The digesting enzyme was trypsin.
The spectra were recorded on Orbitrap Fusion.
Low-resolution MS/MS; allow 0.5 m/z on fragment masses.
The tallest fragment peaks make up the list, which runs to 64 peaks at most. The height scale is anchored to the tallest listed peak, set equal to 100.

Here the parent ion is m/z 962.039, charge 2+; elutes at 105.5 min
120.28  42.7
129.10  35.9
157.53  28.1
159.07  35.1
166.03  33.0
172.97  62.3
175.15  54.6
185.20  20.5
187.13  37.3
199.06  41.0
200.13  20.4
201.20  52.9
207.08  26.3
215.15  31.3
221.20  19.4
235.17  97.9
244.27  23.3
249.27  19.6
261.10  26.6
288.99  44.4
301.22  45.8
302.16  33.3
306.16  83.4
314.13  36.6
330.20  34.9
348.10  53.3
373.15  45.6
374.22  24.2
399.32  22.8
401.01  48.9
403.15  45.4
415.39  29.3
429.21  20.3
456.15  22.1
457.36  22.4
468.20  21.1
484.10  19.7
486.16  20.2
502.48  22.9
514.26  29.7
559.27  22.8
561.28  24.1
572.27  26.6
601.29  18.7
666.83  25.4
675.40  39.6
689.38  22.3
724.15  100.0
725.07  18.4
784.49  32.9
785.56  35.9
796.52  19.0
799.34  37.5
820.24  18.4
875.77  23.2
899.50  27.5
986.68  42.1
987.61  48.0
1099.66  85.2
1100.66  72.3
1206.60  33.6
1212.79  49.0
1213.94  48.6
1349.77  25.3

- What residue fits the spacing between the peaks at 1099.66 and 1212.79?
  Gap 113.13: leucine or isoleucine (L/I), residue mass 113.08.

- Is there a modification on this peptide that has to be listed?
  Nope.

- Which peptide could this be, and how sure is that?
  SIFEPHLLSDLVAQVVR
Est. probability: 99%

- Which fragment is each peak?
  175.15 [y1], 373.15 [y3], 572.27 [y5], 784.49 [y7], 899.50 [y8], 986.68 [y9], 1099.66 [y10], 1212.79 [y11], 1349.77 [y12], 675.40 [y12++], 724.15 [y13++], 201.20 [b2], 348.10 [b3], 330.20 [b3-H2O], 796.52 [a7], 120.28 [F immonium], 1100.66 [y10 M+1]

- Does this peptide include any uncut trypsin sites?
  No, none.

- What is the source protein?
  Ectoine hydroxylase (MSMEI_3808, I7GAT4), residues 103 to 119.

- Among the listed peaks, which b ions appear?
  b2 and b3.